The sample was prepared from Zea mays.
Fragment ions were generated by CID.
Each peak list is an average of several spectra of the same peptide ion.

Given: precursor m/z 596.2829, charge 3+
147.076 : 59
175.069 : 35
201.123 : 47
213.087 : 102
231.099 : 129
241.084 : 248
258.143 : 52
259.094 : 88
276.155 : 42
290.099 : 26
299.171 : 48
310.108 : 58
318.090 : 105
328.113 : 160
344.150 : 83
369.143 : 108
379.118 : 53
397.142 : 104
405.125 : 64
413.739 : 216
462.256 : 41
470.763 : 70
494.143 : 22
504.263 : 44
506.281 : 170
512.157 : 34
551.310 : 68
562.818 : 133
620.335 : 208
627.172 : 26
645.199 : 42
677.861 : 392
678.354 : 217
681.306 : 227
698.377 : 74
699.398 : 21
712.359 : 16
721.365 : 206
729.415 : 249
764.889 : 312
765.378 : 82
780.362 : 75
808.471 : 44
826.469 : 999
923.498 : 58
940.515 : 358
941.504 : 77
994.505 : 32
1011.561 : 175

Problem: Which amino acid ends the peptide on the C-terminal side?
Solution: K = lysine.

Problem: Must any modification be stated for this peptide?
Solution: Negative.

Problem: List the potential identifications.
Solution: EESSDDLANPPKVEEK, 99%

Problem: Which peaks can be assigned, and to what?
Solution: 147.076 (int. SS-CO), 175.069 (int. SS), 231.099 (a2), 241.084 (b2-H2O), 258.143 (y2-H2O), 259.094 (b2), 276.155 (y2), 290.099 (int. SSD), 299.171 (int. LAN), 318.090 (int. SDD), 328.113 (b3-H2O), 344.150 (int. DDL), 405.125 (int. SSDD), 413.739 (y7++), 462.256 (y8-NH3++), 470.763 (y8++), 504.263 (y4), 506.281 (y9++), 562.818 (y10++), 620.335 (y11++), 645.199 (b6-H2O), 677.861 (y12++), 678.354 (y12++ isotope), 712.359 (y13-H2O++), 721.365 (y13++), 729.415 (y6), 764.889 (y14++), 765.378 (y14++ isotope), 808.471 (y7-H2O), 826.469 (y7), 923.498 (y8-NH3), 940.515 (y8), 941.504 (y8 isotope), 994.505 (y9-NH3), 1011.561 (y9)